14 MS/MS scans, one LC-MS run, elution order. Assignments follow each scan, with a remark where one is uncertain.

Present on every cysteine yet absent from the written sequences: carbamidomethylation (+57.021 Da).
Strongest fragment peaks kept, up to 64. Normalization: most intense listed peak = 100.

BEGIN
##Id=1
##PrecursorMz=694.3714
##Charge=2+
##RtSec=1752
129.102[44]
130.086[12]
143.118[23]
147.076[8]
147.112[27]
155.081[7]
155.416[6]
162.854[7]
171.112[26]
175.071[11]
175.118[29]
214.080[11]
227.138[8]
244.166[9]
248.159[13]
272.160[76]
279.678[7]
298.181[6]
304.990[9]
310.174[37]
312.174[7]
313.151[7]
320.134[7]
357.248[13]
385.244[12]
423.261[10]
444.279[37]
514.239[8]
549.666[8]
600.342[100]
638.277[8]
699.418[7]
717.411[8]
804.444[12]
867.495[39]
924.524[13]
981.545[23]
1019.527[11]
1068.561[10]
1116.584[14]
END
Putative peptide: GLTPSQSATTPVTK (0.99)
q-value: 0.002 | Organism: Mus musculus | Neutral mass: 1386.728 Da | Peptide ends: one end was not made by the enzyme
Ion assignments: [(129.102, "y1-18"), (130.086, "y1-17"), (143.118, "a2"), (147.112, "y1"), (171.112, "b2"), (244.166, "a3"), (248.159, "y2"), (272.160, "b3"), (313.151, "int PSQ"), (444.279, "y4"), (717.411, "y7"), (804.444, "y8"), (1019.527, "y10"), (1116.584, "y11")]

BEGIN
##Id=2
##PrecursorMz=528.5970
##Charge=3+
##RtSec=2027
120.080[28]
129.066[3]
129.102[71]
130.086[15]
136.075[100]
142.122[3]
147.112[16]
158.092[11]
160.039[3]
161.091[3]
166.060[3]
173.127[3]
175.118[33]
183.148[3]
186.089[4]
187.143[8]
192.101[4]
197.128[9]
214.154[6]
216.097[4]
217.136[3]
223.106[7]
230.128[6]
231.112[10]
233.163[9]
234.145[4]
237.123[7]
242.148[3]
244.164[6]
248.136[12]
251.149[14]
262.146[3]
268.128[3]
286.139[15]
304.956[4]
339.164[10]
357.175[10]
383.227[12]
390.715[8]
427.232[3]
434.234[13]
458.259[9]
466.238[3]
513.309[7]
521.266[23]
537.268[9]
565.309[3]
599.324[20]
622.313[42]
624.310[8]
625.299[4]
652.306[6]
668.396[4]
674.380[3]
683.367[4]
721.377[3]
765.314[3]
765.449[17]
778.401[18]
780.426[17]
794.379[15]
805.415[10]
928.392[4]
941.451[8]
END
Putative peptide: QLNAQSYGVTSSTAR isolated at M+1 (0.99)
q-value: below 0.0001 | Organism: Mus musculus | Neutral mass: 1582.769 Da (M+1 peak)
Ion assignments: [(136.075, "immonium Y"), (158.092, "y1-17"), (175.118, "y1"), (214.154, "a2"), (216.097, "int QS"), (242.148, "b2"), (339.164, "b3-17"), (427.232, "b4"), (434.234, "y4"), (521.266, "y5"), (537.268, "b5-18"), (622.313, "y6"), (624.310, "b6-18"), (625.299, "b6-17"), (721.377, "y7"), (778.401, "y8"), (941.451, "y9")]

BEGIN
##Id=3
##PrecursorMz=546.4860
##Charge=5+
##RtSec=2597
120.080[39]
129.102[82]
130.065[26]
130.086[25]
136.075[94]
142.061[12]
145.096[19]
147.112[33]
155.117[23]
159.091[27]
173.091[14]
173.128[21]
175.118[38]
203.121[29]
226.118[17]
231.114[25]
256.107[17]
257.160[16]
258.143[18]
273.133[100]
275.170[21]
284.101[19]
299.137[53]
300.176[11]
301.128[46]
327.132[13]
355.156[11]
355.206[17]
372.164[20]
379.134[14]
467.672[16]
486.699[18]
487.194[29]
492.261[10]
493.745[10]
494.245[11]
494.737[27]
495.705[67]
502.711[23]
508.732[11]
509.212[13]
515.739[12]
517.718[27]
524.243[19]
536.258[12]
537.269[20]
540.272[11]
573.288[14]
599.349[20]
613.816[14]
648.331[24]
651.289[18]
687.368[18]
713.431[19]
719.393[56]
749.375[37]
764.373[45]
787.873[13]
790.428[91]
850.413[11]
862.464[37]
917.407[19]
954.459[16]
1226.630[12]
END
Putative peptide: ATVQGAQHVFQHVVPQEGKPVTN(+0.98)QK (0.55); or other (0.45)
Neutral mass: 2727.394 Da
Ion assignments: [(120.080, "immonium F"), (129.102, "y1-18"), (130.086, "y1-17"), (145.096, "a2"), (147.112, "y1"), (173.091, "b2"), (257.160, "y2-18"), (258.143, "y2-17"), (275.170, "y2"), (492.261, "y9-18^2+"), (573.288, "y5-17"), (613.816, "y11^2+"), (687.368, "y6"), (1226.630, "y11")]

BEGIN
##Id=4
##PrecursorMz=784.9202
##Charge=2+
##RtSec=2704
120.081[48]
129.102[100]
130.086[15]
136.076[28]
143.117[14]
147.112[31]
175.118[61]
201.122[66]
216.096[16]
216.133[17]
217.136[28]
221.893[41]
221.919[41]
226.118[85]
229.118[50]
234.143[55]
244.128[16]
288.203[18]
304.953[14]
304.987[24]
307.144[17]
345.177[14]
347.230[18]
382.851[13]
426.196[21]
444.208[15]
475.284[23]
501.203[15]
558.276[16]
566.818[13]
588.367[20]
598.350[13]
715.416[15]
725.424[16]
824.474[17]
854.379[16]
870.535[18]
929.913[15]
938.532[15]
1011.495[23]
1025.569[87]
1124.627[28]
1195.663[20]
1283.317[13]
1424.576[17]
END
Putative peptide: GSVEAVSNVHLLQSK isolated at M+1 (0.99)
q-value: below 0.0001 | Organism: Mus musculus | Neutral mass: 1567.826 Da (M+1 peak)
Ion assignments: [(129.102, "y1-18"), (130.086, "y1-17"), (147.112, "y1"), (216.133, "a3"), (226.118, "b3-18"), (234.143, "y2"), (244.128, "b3"), (345.177, "y3-17"), (426.196, "b5-18"), (444.208, "b5"), (475.284, "y4"), (588.367, "y5"), (598.350, "y11^2+"), (725.424, "y6"), (938.532, "y8"), (1025.569, "y9"), (1124.627, "y10"), (1195.663, "y11")]

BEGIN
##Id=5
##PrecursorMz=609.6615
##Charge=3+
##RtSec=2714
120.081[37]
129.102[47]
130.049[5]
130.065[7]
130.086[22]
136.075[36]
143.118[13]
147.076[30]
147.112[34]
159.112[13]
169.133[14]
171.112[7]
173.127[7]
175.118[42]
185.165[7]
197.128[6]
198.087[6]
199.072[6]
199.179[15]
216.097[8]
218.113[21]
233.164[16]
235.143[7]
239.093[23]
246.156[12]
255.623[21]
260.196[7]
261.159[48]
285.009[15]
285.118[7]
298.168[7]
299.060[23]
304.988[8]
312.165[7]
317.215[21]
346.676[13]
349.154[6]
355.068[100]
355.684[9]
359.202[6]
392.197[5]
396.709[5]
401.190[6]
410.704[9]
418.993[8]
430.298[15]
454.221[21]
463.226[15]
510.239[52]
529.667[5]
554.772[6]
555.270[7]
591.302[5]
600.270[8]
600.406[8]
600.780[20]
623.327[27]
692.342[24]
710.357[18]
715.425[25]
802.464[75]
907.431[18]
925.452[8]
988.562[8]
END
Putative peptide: RHTDISQSVSN(+0.98)GLIGIK isolated at M+1 (0.90)
Organism: Mus musculus | Neutral mass: 1825.963 Da (M+1 peak)
Ion assignments: [(129.102, "y1-18"), (130.086, "y1-17"), (143.118, "int GL-28"), (147.112, "y1"), (159.112, "y3^2+"), (171.112, "int GL"), (198.087, "int SQ-18"), (216.097, "int SQ"), (255.623, "b4^2+"), (260.196, "y2"), (312.165, "b5^2+"), (317.215, "y3"), (346.676, "b6-18^2+"), (355.684, "b6^2+"), (410.704, "b7-18^2+"), (430.298, "y4"), (454.221, "b8-18^2+"), (463.226, "b8^2+"), (510.239, "b4"), (600.406, "y6"), (623.327, "b5"), (692.342, "b6-18"), (710.357, "b6"), (715.425, "y7"), (802.464, "y8"), (907.431, "b8-18"), (925.452, "b8"), (988.562, "y10")]

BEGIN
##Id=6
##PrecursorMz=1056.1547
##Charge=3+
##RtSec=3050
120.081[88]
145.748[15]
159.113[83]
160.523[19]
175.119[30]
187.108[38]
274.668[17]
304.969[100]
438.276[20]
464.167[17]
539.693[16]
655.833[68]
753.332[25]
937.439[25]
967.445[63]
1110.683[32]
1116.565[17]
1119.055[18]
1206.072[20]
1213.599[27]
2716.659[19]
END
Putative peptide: SVFSN(+0.98)GYSSPGMRPDVSSPPSSSSTATGPPPK (0.60); or other (0.40)
Neutral mass: 3165.442 Da
Ion assignments: [(120.081, "immonium F"), (159.113, "a2"), (187.108, "b2"), (438.276, "y4"), (655.833, "y14^2+"), (1116.565, "y12"), (1119.055, "y23^2+"), (1206.072, "y25^2+"), (1213.599, "y13")]

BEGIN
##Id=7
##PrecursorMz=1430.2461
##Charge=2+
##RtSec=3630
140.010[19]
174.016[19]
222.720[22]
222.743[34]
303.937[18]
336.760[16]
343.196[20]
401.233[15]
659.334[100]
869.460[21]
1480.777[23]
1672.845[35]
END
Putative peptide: LSAAISEVVSQTPAPSTHAAAPLPGTEQK isolated at M+1 (0.60); or other (0.40)
Neutral mass: 2858.478 Da (M+1 peak)
Ion assignments: [(343.196, "b4"), (659.334, "y6"), (869.460, "y8"), (1672.845, "y17")]

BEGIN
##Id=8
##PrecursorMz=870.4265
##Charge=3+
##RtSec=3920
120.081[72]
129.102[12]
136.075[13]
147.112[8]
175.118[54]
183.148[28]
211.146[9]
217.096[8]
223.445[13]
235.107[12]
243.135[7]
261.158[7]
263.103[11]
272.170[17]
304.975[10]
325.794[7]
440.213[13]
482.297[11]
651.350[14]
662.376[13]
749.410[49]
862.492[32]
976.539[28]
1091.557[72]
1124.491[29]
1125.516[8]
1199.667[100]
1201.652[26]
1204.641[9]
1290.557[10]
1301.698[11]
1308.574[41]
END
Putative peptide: FDGSETRPFSPSPLN(+0.98)NISSTVTVR (0.85); or other (0.15)
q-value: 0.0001 | Organism: Mus musculus | Neutral mass: 2608.258 Da
Ion assignments: [(120.081, "immonium F"), (175.118, "y1"), (235.107, "a2"), (263.103, "b2"), (440.213, "int PLN(+0.98)N"), (651.350, "y12^2+"), (662.376, "y6"), (749.410, "y7"), (862.492, "y8"), (976.539, "y9"), (1091.557, "y10"), (1124.491, "b10"), (1204.641, "y11"), (1290.557, "b12-18"), (1301.698, "y12"), (1308.574, "b12")]

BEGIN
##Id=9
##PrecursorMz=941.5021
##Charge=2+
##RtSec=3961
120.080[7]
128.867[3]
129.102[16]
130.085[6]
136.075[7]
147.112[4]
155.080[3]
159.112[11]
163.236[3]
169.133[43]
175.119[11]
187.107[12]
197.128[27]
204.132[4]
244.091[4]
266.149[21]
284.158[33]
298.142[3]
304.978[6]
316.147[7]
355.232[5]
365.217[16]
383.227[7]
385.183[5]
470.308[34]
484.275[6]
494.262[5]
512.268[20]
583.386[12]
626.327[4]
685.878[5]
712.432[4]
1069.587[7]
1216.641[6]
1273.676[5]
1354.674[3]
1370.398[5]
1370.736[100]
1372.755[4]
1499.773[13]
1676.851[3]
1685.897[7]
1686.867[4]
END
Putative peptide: PVSVEPGFQTQEIPVVR (0.99)
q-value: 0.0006 | Organism: Mus musculus | Neutral mass: 1880.990 Da
Ion assignments: [(120.080, "immonium F"), (155.080, "int PG"), (159.112, "int VS-28"), (169.133, "a2"), (175.119, "y1"), (187.107, "int VS"), (197.128, "b2"), (266.149, "b3-18"), (284.158, "b3"), (316.147, "int SVE"), (355.232, "a4"), (365.217, "b4-18"), (383.227, "b4"), (470.308, "y4"), (484.275, "a5"), (494.262, "b5-18"), (512.268, "b5"), (583.386, "y5"), (685.878, "y12^2+"), (712.432, "y6"), (1069.587, "y9"), (1273.676, "y11"), (1370.736, "y12"), (1499.773, "y13"), (1685.897, "y15")]

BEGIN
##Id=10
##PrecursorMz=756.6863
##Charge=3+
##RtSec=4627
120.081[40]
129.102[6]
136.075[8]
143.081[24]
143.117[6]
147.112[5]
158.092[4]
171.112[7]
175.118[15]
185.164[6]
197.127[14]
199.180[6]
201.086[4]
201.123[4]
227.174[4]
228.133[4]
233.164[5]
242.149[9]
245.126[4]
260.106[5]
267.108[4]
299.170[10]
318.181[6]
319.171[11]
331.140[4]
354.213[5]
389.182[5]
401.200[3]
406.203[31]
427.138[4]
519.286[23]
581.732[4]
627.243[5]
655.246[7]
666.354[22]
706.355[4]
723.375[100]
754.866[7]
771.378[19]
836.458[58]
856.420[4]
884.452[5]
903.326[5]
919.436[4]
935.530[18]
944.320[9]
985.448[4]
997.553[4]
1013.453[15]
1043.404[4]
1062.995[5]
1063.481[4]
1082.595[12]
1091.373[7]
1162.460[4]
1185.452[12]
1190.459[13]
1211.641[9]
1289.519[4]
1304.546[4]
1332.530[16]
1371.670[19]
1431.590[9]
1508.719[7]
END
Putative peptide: AAVGMAEEHCEFVIGFISGSR isolated at M+1 (0.99)
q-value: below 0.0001 | Organism: Mus musculus | Neutral mass: 2267.037 Da (M+1 peak)
Ion assignments: [(120.081, "immonium F"), (143.081, "b2"), (143.117, "int AV-28"), (158.092, "y1-17"), (171.112, "int AV"), (175.118, "y1"), (201.086, "int AE"), (201.123, "int IS"), (228.133, "int AVG"), (242.149, "b3"), (245.126, "y2-17"), (260.106, "int GMA"), (267.108, "int EH"), (299.170, "b4"), (318.181, "int IGF"), (319.171, "y3"), (406.203, "y4"), (427.138, "int EHC"), (519.286, "y5"), (666.354, "y6"), (706.355, "y7-17"), (723.375, "y7"), (754.866, "y13^2+"), (836.458, "y8"), (935.530, "y9"), (1013.453, "y18^2+"), (1062.995, "y19^2+"), (1082.595, "y10"), (1185.452, "b11"), (1211.641, "y11"), (1332.530, "b12"), (1371.670, "y12"), (1431.590, "b13"), (1508.719, "y13")]

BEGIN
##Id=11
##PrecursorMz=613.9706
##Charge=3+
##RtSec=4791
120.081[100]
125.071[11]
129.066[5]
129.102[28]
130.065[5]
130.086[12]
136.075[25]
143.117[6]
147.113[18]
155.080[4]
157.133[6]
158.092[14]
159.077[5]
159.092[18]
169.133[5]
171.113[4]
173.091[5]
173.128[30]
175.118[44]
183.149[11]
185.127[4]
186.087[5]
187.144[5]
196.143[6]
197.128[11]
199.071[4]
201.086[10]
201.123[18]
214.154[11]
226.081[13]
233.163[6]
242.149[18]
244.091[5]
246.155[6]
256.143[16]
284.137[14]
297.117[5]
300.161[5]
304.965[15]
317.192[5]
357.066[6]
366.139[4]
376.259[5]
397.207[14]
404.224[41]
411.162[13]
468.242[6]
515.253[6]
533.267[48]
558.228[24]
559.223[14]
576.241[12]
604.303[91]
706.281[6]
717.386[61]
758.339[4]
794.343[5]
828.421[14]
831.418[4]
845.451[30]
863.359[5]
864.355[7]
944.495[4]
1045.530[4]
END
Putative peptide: ENANFFASLQLAESAAR isolated at M+1 (0.99)
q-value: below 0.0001 | Organism: Mus musculus | Neutral mass: 1838.890 Da (M+1 peak)
Ion assignments: [(120.081, "immonium F"), (157.133, "int LA-28"), (158.092, "y1-17"), (159.077, "int AS"), (173.091, "int AE-28"), (173.128, "int SL-28"), (175.118, "y1"), (185.127, "int LA"), (186.087, "int NA"), (201.086, "int AE"), (201.123, "int SL"), (214.154, "int LQ-28"), (226.081, "b2-18"), (242.149, "int LQ"), (244.091, "b2"), (246.155, "y2"), (297.117, "b3-18"), (317.192, "y3"), (404.224, "y4"), (411.162, "b4-18"), (515.253, "y5-18"), (533.267, "y5"), (558.228, "b5-18"), (576.241, "b5"), (604.303, "y6"), (706.281, "b6-17"), (717.386, "y7"), (794.343, "b7"), (828.421, "y8-17"), (845.451, "y8"), (863.359, "b8-18"), (864.355, "b8-17")]

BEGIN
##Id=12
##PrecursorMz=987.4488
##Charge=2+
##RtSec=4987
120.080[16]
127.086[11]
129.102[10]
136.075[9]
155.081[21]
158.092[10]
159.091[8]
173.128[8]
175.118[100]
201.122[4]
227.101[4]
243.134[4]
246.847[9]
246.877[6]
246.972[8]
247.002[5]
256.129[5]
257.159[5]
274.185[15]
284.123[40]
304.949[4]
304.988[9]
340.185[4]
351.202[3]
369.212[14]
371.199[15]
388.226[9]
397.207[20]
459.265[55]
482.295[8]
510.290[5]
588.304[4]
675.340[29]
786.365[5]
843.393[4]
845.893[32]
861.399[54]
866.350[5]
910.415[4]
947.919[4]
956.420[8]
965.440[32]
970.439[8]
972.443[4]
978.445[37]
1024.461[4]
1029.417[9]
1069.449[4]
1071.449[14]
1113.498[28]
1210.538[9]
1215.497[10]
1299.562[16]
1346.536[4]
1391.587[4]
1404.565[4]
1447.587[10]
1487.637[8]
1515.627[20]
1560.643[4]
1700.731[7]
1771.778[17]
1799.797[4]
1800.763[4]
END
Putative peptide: not identified
Neutral mass: 1972.883 Da

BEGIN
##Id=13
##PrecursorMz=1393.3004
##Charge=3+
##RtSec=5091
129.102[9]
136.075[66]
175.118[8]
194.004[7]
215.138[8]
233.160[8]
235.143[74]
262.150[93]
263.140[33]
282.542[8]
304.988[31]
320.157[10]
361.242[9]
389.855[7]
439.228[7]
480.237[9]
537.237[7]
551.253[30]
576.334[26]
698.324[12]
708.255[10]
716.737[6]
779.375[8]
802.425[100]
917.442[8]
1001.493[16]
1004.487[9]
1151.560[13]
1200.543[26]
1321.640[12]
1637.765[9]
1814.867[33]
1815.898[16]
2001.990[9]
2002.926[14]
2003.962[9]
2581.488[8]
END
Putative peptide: YVGFDSWDMYNVGEHNLFPGPIDNSGLFSDPESQTLK isolated at M+2 (0.85); or other (0.15)
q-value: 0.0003 | Organism: Mus musculus | Neutral mass: 4176.879 Da (M+2 peak)
Ion assignments: [(129.102, "y1-18"), (136.075, "immonium Y"), (215.138, "int TL"), (235.143, "a2"), (263.140, "b2"), (320.157, "b3"), (361.242, "y3"), (576.334, "y5"), (802.425, "y7"), (917.442, "y8"), (1001.493, "y19^2+"), (1004.487, "y9"), (1151.560, "y10"), (1321.640, "y12"), (1637.765, "y15"), (2001.990, "y19")]

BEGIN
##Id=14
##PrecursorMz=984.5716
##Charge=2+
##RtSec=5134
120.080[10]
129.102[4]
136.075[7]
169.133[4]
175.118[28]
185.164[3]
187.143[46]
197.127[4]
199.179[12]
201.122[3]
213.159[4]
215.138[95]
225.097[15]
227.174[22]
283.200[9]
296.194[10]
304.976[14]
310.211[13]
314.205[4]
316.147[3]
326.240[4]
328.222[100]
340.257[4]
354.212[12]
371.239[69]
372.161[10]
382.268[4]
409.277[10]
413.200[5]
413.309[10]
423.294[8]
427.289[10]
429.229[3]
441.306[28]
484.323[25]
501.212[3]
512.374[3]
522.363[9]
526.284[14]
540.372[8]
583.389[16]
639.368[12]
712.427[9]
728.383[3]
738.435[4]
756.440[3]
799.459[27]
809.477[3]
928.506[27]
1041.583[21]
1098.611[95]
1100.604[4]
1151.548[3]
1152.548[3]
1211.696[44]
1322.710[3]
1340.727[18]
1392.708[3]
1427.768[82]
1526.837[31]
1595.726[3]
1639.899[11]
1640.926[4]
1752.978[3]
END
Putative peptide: TLLLVSELGLESEVLPVR isolated at M+1 (0.99)
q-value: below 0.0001 | Organism: Mus musculus | Neutral mass: 1967.129 Da (M+1 peak)
Ion assignments: [(175.118, "y1"), (185.164, "int LV-28"), (187.143, "a2"), (197.127, "b2-18"), (199.179, "int LL-28"), (213.159, "int LV"), (215.138, "b2"), (227.174, "int LL"), (310.211, "b3-18"), (316.147, "int VSE"), (326.240, "int LLV"), (328.222, "b3"), (340.257, "int LLL"), (354.212, "y3-17"), (371.239, "y3"), (409.277, "int VLPV"), (413.309, "a4"), (423.294, "b4-18"), (429.229, "int LVSE"), (441.306, "b4"), (484.323, "y4"), (522.363, "b5-18"), (540.372, "b5"), (583.389, "y5"), (712.427, "y6"), (738.435, "b7-18"), (756.440, "b7"), (799.459, "y7"), (928.506, "y8"), (1041.583, "y9"), (1098.611, "y10"), (1211.696, "y11"), (1340.727, "y12"), (1427.768, "y13"), (1526.837, "y14")]

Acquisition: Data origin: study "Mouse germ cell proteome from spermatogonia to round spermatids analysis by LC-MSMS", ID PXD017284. The biological source of the sample is Mus musculus. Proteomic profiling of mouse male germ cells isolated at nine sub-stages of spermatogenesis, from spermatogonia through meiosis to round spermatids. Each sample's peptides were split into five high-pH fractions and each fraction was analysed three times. The proteins had been digested by trypsin. Spectra were recorded on Q Exactive HF using HCD fragmentation.